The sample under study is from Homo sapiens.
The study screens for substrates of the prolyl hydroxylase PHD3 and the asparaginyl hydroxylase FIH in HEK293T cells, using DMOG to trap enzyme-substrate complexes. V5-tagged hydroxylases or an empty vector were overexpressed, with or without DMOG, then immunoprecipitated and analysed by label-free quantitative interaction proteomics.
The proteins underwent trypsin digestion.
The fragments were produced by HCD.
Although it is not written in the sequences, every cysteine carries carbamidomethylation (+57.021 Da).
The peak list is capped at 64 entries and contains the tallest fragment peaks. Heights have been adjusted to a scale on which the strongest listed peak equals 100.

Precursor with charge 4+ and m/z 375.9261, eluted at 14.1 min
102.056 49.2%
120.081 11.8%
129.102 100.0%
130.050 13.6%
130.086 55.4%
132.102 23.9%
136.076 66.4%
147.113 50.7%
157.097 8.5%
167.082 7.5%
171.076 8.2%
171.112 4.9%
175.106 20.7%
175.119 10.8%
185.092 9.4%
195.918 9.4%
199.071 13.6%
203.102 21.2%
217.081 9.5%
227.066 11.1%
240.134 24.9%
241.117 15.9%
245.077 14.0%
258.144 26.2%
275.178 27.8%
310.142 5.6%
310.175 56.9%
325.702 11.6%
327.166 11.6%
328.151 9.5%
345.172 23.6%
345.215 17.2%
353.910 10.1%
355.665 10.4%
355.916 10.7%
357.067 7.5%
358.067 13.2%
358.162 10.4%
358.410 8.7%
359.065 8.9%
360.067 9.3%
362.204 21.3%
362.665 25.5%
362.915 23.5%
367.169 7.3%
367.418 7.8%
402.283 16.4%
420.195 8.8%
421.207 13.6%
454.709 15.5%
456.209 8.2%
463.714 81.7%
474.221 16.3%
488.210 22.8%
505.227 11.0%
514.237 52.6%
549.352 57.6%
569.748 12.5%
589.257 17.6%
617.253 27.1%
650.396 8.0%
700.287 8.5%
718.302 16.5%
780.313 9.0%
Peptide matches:
1. KESETSREDEYK, very strong
Modifications: none
Calculated monoisotopic mass: 1499.6740 Da
Precursor error: +0.9 ppm
Taxon: Homo sapiens
Measured neutral mass: 1499.675 Da
Order not shown by the fragments: K1-E2, R7-E10
Ions assigned:
- imm. E, 102.056
- y1-H2O, 129.102
- y1-NH3, 130.086
- imm. Y, 136.076
- y1, 147.113
- internal ES-H2O, 199.071
- internal ES, 217.081
- internal ED-H2O, 227.066
- b2-H2O, 240.134
- b2-NH3, 241.117
- internal ED, 245.077
- b2, 258.144
- y2, 310.175
- b3-H2O, 327.166
- b3-NH3, 328.151
- b3, 345.172
- y6^2+, 420.195
- y3-H2O, 421.207
- y7-H2O^2+, 454.709
- b4-H2O, 456.209
- y7^2+, 463.714
- b4, 474.221
- internal SRED, 488.210
- y8-H2O^2+, 505.227
- y8^2+, 514.237
- y9-H2O^2+, 569.748